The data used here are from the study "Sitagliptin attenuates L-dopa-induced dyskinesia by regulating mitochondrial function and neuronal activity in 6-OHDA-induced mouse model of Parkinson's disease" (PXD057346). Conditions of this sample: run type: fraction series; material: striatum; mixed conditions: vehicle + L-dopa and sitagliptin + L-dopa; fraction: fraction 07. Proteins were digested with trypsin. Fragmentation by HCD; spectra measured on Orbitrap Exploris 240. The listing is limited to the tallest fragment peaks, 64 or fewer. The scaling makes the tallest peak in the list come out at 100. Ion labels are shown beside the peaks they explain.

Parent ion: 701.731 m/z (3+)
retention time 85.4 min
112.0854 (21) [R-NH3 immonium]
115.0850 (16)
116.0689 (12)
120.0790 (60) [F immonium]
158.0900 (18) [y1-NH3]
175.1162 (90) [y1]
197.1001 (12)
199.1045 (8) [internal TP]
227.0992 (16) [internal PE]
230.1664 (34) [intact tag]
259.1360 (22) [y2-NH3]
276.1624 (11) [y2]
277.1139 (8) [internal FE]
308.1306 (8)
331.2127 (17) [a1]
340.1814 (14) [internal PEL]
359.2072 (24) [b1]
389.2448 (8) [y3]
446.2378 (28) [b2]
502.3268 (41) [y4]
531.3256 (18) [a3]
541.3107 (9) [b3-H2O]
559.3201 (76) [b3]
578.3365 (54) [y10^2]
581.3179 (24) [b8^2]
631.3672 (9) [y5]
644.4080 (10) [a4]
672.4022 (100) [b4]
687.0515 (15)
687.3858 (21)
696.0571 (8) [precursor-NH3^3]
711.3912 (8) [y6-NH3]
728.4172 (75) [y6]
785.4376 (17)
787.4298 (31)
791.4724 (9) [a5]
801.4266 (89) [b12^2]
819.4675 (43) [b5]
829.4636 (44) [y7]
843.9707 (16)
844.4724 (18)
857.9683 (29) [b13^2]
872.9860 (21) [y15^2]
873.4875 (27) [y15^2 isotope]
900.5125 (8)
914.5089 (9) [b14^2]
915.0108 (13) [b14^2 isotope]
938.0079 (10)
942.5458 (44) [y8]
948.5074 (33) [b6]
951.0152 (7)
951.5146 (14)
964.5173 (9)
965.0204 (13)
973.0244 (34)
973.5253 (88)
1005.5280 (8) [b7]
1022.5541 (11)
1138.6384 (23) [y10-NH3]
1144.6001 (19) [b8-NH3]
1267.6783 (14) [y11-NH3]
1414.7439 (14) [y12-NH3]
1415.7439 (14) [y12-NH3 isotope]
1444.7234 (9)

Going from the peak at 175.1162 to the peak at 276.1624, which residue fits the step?
The observed gap, 101.0462, agrees with the residue mass of threonine (T), 101.0477.

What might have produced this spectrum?
(tmt)-ESLLFEGRITPELLTR
Match probability: 99%

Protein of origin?
Hexokinase-1 (Hk1, P17710), residues 372 to 387.

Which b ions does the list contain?
b1, b2, b3, b4, b5, b6, b7, b8, b12, b13 and b14.